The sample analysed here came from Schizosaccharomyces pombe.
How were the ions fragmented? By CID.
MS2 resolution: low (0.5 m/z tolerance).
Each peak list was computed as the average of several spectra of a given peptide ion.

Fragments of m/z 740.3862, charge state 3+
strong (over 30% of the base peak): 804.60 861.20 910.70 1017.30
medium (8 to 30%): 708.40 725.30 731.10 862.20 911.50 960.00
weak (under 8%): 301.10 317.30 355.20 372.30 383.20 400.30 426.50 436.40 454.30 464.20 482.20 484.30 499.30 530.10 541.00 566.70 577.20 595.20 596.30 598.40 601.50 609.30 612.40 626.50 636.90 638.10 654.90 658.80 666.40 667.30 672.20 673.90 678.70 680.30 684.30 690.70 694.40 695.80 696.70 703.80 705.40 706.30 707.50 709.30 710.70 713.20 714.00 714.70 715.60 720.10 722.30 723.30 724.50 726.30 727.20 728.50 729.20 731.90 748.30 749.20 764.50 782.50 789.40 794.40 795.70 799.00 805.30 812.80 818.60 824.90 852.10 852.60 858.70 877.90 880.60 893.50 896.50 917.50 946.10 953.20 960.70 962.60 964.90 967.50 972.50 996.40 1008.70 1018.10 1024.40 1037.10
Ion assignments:
400.30 → b4+
499.30 → b5+
598.40 → y10++
612.40 → b6+
654.90 → y11++
708.40 → b7-NH3+
709.30 → b7-NH3+ iso1
725.30 → b7+
726.30 → b7+ iso1
782.50 → b8+
804.60 → y14++
861.20 → y15++
893.50 → b9-H2O+
910.70 → y16++
960.00 → y17++
1017.30 → y18++
Sequences that fit:
#1 GENVVLLGELDLDKEYDAVK [confident, 99%]
Modifications: none; Formula: C98H159N23O35; Calculated monoisotopic mass: 2218.1369 Da; Matched intensity: 58%; Bonds covered: 9 of 19